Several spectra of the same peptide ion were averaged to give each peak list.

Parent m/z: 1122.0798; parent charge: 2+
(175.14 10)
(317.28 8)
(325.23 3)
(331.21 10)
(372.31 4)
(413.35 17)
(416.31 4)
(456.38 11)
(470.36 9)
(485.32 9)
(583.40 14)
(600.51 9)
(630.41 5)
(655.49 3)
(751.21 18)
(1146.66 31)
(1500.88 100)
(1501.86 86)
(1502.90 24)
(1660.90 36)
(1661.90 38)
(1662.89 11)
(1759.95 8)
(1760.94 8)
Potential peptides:
* AVLEAVC[Carbamidomethyl]PGTVSC[Carbamidomethyl]ADIVALAAR | high, 90%
Molecular formula: C95H163N27O31S2
Calculated mass: 2242.1450 Da
Peak assignments: y1 175.14, y3 317.28, b4 413.35, a5 456.38, b6 583.40, y6 600.51, y15++ 751.21, y11 1146.66, y15 1500.88, y15 isotope 1501.86, y16 1660.90, y16 isotope 1661.90, y17 1759.95, y17 isotope 1760.94

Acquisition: Sample origin: Zea mays. Precursors were fragmented using HCD. Fragment m/z values are accurate only to about 0.5.